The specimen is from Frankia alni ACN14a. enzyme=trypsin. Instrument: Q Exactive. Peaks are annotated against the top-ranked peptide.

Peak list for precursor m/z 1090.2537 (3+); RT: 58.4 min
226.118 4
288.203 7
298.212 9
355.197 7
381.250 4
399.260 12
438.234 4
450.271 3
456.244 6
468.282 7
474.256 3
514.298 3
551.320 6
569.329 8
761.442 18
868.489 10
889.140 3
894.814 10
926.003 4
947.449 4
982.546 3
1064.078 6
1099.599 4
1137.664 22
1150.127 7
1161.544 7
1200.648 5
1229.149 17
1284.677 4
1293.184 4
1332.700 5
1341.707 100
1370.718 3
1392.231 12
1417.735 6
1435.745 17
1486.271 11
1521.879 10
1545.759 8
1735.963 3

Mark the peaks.
226.118 internal-PQ
288.203 y2+
298.212 b3+
381.250 b4-H2O+
399.260 b4+
468.282 b5-H2O+
514.298 y4+
569.329 y11++
761.442 y14++
868.489 y16++
926.003 y17++
982.546 y18++
1064.078 y19++
1099.599 y20++
1137.664 y11+
1150.127 y21++
1200.648 y22++
1229.149 y23++
1284.677 y24-NH3++
1293.184 y24++
1332.700 y25-H2O++
1341.707 y25++
1392.231 y26++
1435.745 y27++
1486.271 y28++
1521.879 y14+
1735.963 y16+

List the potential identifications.
ALLTSTPQGTTAYLDVDLRDPASILAAPELR [firm, 99%]